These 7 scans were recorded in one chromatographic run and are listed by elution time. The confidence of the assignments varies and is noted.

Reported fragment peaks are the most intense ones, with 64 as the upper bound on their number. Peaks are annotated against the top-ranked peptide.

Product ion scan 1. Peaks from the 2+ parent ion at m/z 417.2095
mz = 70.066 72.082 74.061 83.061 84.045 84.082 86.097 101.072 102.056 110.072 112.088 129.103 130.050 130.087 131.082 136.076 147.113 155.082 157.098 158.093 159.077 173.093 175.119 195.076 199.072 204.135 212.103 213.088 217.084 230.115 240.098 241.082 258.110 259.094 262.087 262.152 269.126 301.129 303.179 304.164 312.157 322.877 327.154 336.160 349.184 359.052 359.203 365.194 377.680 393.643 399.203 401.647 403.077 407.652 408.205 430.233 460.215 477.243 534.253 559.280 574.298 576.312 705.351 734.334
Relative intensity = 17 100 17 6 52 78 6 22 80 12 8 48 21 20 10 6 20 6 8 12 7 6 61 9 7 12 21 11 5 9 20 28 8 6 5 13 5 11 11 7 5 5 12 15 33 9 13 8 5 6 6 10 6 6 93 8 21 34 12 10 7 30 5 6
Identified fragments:
175.12,y1+
262.15,y2+
349.18,y3+
477.24,y4+
576.31,y5+
705.35,y6+
258.11,b2+
158.09,y1-NH3+
460.22,y4-NH3+
559.28,y5-NH3+
240.10,b2-H2O+
241.08,b2-NH3+
101.07,a1+
230.12,a2+
408.21,p-H2O++
72.08,imm. V
84.05,imm. E-H2O
102.06,imm. E
112.09,imm. R-NH3
Likeliest peptide: QEVQSSR (99%)
Precursor mass error: +0.7 ppm; Cleavages seen: 6 of 6; Source protein: Heterogeneous nuclear ribonucleoproteins A2/B1 (HNRNPA2B1, P22626); Neutral mass: 832.404 Da

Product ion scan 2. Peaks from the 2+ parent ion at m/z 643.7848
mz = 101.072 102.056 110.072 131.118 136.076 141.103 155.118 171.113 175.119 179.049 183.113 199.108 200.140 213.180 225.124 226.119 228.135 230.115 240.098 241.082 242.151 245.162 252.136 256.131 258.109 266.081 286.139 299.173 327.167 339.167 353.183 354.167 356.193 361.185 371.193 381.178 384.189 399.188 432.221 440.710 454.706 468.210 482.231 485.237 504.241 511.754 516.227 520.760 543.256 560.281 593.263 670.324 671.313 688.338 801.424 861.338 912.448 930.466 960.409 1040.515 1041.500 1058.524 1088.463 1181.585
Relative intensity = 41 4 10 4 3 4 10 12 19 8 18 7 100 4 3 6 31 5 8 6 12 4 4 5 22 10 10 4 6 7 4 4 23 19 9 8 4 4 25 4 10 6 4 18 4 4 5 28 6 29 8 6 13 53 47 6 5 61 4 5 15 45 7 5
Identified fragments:
179.05,y1+
266.08,y2+
516.23,y4+
861.34,y7+
960.41,y8+
1088.46,y10+
593.26,y11++
199.11,b2+
256.13,b3+
327.17,b4+
454.71,b9++
171.11,a2+
228.14,a3+
299.17,a4+
110.07,imm. H
Likeliest peptide: TPGAVNAC[+57.0215]HLSC[+57.0215] (90%)
Precursor mass error: +0.5 ppm; Cleavages seen: 9 of 11; Source protein: Lysozyme C (LYZ, P61626); Neutral mass: 1285.555 Da

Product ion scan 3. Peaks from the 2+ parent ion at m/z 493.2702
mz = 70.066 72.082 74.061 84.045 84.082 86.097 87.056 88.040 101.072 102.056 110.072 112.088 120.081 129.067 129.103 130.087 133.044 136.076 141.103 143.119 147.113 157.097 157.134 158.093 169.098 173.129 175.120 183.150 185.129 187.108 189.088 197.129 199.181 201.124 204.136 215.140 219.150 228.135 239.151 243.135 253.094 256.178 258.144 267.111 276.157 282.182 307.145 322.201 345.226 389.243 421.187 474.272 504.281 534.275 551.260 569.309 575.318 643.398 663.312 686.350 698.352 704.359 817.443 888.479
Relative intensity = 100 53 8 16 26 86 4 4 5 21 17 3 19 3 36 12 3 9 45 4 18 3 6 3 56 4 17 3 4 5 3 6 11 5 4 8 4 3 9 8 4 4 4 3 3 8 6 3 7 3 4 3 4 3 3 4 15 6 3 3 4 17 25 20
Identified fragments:
175.12,y1+
345.23,y3+
474.27,y4+
575.32,y5+
704.36,y6+
817.44,y7+
888.48,y8+
169.10,b2+
282.18,b3+
158.09,y1-NH3+
686.35,y6-H2O+
141.10,a2+
157.13,AL-CO internal
185.13,AL internal
215.14,LE-CO internal
243.14,LE internal
70.07,imm. P
74.06,imm. T
84.05,imm. E-H2O
86.10,imm. L/I
102.06,imm. E
112.09,imm. R-NH3
Likeliest peptide: PALETEGLR (99%)
Precursor mass error: +1.9 ppm; Cleavages seen: 7 of 8; Source protein: Selenoprotein S (SELENOS, Q9BQE4); Neutral mass: 984.526 Da

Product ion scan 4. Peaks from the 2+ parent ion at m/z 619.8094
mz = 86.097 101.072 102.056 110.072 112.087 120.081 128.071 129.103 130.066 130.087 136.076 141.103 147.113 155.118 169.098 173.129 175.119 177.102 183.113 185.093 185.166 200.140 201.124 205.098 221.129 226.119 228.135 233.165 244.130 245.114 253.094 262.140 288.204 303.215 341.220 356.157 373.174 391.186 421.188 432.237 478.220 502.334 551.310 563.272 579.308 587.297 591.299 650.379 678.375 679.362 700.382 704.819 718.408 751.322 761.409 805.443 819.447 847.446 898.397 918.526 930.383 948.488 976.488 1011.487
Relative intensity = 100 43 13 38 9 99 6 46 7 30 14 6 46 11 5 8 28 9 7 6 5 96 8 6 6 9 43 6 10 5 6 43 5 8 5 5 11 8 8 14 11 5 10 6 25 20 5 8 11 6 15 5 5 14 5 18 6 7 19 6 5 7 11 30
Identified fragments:
147.11,y1+
262.14,y2+
391.19,y3+
478.22,y4+
591.30,y5+
751.32,y6+
898.40,y7+
1011.49,y8+
228.14,b2+
341.22,b3+
761.41,b6+
129.10,y1-H2O+
130.09,y1-NH3+
244.13,y2-H2O+
245.11,y2-NH3+
373.17,y3-H2O+
101.07,a1+
200.14,a2+
173.13,LS-CO internal
183.11,LS-H2O internal
201.12,LS internal
421.19,LFC[+57.0215] internal
86.10,imm. L/I
102.06,imm. E
120.08,imm. F
Likeliest peptide: [+57.0215]-AVLFC[+57.0215]LSEDK (70%); or something unlisted (30%)
Neutral mass: 1237.604 Da

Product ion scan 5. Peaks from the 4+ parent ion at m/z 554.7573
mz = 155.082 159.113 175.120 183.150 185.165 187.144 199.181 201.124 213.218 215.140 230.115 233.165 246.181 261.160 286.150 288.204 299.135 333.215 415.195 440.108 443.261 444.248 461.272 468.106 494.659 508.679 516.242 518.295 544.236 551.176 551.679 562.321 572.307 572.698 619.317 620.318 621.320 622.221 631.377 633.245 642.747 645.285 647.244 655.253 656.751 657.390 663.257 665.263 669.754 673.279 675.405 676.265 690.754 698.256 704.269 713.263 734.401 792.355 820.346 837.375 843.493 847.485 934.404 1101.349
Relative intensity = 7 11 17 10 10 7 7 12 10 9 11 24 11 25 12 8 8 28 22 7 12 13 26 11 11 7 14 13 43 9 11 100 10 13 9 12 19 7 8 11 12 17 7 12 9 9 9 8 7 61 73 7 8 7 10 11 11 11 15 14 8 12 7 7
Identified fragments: none made
Likeliest peptide: no reliable match
Neutral mass: 2215.000 Da

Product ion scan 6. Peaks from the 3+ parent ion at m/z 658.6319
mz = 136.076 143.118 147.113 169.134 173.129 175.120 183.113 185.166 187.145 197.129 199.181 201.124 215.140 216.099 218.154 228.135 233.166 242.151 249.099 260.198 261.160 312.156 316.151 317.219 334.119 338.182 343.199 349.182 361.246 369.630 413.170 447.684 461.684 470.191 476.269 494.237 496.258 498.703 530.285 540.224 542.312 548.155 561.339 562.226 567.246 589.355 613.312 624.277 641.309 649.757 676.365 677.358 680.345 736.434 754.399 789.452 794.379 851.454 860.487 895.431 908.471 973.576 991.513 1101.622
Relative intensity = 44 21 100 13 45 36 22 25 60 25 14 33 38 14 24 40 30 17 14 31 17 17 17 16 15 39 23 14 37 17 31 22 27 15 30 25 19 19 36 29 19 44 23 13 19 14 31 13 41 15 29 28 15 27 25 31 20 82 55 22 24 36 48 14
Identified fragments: none made
Likeliest peptide: unidentified
Neutral mass: 1972.874 Da

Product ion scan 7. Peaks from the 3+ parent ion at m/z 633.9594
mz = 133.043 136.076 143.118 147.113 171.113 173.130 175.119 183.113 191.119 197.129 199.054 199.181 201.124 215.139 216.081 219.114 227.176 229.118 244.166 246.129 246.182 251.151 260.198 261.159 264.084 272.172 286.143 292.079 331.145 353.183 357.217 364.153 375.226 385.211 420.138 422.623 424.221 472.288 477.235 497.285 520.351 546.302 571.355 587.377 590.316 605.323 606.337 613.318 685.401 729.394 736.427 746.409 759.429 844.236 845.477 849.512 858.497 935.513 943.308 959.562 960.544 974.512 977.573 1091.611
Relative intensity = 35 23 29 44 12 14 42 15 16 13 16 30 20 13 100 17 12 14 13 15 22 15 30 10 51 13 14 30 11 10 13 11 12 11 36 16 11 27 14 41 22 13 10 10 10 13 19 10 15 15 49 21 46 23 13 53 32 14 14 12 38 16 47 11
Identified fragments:
147.11,y1+
246.18,y2+
375.23,y3+
587.38,y5+
759.43,y7+
858.50,y8+
844.24,b7+
943.31,b8+
357.22,y3-H2O+
Likeliest peptide: M[+15.9949]SINAEEVVVGDLVEVK with an iron(III) ion in place of three protons (+52.911 Da) (unlocalised) (90%)
Source protein: Sodium/potassium-transporting ATPase subunit alpha-1 (ATP1A1, P05023); Neutral mass: 1898.856 Da

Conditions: Sample from Homo sapiens. The sample: time: 1 h; method: label-free. Protease: trypsin. The data were collected using HCD fragmentation.